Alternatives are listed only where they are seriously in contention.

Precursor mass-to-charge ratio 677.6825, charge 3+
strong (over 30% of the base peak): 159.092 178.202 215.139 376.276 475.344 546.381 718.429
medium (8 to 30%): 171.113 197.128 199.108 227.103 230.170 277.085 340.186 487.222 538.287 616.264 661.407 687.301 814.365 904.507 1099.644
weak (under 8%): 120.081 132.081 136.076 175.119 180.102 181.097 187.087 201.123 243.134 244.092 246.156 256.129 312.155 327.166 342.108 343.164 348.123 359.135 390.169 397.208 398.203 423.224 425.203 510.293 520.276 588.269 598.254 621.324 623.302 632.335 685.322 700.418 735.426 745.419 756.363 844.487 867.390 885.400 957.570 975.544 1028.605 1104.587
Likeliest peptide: ELPTPELM(+15.99)EAWGDAVK(+229.16) [confident]
Molecular formula: C88[13C]4H144N19[15N]O29S; Theoretical neutral mass: 2030.0233 Da; Precursor error: +1.1 ppm; Cleavages seen: 11 of 15; Neutral mass: 2030.026 Da; Order not shown by the fragments: E1-L2, T4-P5, E6-M8
Ions assigned: 159.092 = imm. W, 171.113 = int(AV), 181.097 = int(PT-H2O), 199.108 = int(PT), 215.139 = a2, 227.103 = int(PE), 230.170 = intact tag, 243.134 = b2, 244.092 = int(GDA), 277.085 = int(M(+15.99)E), 340.186 = b3, 343.164 = int(GDAV), 348.123 = int(M(+15.99)EA), 359.135 = int(WGD), 376.276 = y1, 390.169 = int(ELM(+15.99)), 423.224 = b4-H2O, 425.203 = int(PTPE), 475.344 = y2, 487.222 = int(PELM(+15.99)), 510.293 = a5, 520.276 = b5-H2O, 538.287 = b5, 546.381 = y3, 616.264 = int(PELM(+15.99)E), 661.407 = y4, 685.322 = int(PTPELM(+15.99)), 687.301 = int(PELM(+15.99)EA), 700.418 = y5-H2O, 718.429 = y5, 904.507 = y6, 975.544 = y7, 1104.587 = y8

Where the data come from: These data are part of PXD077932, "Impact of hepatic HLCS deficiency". organism=Mus musculus. Sample details: run type: fraction series; material: liver; genotype: Hlcs floxed; time: 24 h fasted; tmt mix: eGFP-injected control and iCre-injected Hlcs liver knockout; fraction: 20. For digestion, trypsin was used. Data were collected with HCD fragmentation on Orbitrap Fusion Lumos.